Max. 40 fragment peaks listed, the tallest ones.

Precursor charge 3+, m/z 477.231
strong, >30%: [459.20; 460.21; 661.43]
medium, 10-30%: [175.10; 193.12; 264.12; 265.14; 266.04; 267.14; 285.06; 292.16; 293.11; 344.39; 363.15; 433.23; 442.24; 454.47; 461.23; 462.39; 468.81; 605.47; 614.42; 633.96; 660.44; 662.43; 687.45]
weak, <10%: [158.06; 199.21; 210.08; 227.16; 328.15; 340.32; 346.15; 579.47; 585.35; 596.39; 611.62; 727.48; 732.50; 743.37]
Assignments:
mz,ion
344.39,y5^2+
363.15,b5-18^2+
433.23,b3
585.35,y8^2+
596.39,b4
687.45,y5
743.37,b5
Peptide matches:
  YPD(cam)YFPEWKK: 0.55
  (cam)-YPDYFPEWKK: 0.20
Measured neutral mass: 1428.671 Da

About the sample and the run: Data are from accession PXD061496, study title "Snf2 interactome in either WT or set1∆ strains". Sample origin: Saccharomyces cerevisiae. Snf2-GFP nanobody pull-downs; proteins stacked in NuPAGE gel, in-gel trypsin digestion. Sample details: material: Snf2-GFP affinity purification; extract: GFP nanobody pull-down, in-gel trypsin digest. Digestion was done with trypsin. Recorded on Orbitrap Fusion. Low-resolution MS/MS; allow 0.5 m/z on fragment masses.